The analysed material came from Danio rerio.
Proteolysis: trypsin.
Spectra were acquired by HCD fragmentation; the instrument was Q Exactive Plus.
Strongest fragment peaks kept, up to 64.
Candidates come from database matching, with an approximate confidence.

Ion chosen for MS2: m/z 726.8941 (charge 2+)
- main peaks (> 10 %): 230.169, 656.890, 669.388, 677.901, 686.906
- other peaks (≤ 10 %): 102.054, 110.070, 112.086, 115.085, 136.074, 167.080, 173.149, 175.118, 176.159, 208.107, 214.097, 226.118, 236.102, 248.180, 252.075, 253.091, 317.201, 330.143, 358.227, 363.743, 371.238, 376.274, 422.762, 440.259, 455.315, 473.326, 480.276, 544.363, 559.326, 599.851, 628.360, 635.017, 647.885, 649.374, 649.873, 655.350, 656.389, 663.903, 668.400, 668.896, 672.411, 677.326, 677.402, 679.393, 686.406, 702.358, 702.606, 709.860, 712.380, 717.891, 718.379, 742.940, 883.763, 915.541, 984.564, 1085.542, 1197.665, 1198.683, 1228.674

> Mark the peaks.
102.05  imm(E)
112.09  imm(R-NH3)
175.12  y1
230.17  tag ion
317.20  b1
371.24  y3
440.26  y4-H3PO4
559.33  b3
672.41  b4
677.90  p-H3PO4^2+
718.38  p-NH3^2+
915.54  b6
984.56  b7-H3PO4

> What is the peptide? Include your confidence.
[TMT6plex]-SLEISRS[Phospho]PVR [99%]

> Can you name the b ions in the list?
b1, b3, b4 and b6.

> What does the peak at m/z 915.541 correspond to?
m/z 915.541 is assigned as b6, that is, the first 6 residues (SLEISR), charge 1+.